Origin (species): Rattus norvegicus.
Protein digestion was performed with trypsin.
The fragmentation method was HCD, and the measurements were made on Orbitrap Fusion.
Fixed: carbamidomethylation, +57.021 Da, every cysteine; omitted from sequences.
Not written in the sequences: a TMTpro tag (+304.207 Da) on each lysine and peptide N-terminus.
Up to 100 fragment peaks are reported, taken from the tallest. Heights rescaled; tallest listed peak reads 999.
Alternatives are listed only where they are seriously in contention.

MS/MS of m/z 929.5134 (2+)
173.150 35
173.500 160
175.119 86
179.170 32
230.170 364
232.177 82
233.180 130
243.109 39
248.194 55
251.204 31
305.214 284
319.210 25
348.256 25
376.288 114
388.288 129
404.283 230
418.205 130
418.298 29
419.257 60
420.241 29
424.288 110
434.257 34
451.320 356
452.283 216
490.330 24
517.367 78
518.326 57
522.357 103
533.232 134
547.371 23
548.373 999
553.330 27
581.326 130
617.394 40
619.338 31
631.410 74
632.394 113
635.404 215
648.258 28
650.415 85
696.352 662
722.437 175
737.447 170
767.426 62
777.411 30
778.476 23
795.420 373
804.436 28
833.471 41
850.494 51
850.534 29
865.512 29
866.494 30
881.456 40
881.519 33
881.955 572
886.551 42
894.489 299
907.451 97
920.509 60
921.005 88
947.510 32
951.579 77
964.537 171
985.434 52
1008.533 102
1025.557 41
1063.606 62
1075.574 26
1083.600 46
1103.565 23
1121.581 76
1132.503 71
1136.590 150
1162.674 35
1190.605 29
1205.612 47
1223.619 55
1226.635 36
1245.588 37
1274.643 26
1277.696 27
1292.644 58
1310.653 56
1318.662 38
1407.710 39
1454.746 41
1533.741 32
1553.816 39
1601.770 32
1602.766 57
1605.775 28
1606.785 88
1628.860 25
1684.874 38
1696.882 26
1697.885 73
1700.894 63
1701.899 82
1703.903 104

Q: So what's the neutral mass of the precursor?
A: 1857.012 Da, found by subtracting 1.00728 from the m/z and multiplying the difference by 2.

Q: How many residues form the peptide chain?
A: 11 amino acid residues.

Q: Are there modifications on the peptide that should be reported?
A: Nope.

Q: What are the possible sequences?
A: FEDVVNQSSPK (confidence 99%)

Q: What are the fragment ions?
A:
| m/z | ion |
|---|---|
| 243.109 | int NQ |
| 305.214 | tag ion |
| 424.288 | a(1) |
| 451.320 | y(1) |
| 452.283 | b(1) |
| 548.373 | y(2) |
| 553.330 | a(2) |
| 581.326 | b(2) |
| 617.394 | y(3)-H2O |
| 635.404 | y(3) |
| 696.352 | b(3) |
| 722.437 | y(4) |
| 767.426 | a(4) |
| 777.411 | b(4)-H2O |
| 795.420 | b(4) |
| 833.471 | y(5)-NH3 |
| 850.494 | y(5) |
| 866.494 | a(5) |
| 894.489 | b(5) |
| 920.509 | precursor-H2O²⁺ |
| 921.005 | precursor-NH3²⁺ |
| 947.510 | y(6)-NH3 |
| 964.537 | y(6) |
| 1008.533 | b(6) |
| 1063.606 | y(7) |
| 1136.590 | b(7) |
| 1162.674 | y(8) |
| 1205.612 | b(8)-H2O |
| 1223.619 | b(8) |
| 1277.696 | y(9) |
| 1292.644 | b(9)-H2O |
| 1310.653 | b(9) |
| 1407.710 | b(10) |
Apparently also in the isolation window: VLDCDTISQAK/2 at m/z 929.51, with b(2) 517.367, y(2) 522.357, b(3) 632.394, y(3) 650.415, y(4) 737.447, y(5) 850.534, b(5) 907.451, y(6) 951.579, b(7) 1121.581, y(8) 1226.635, y(10) 1454.746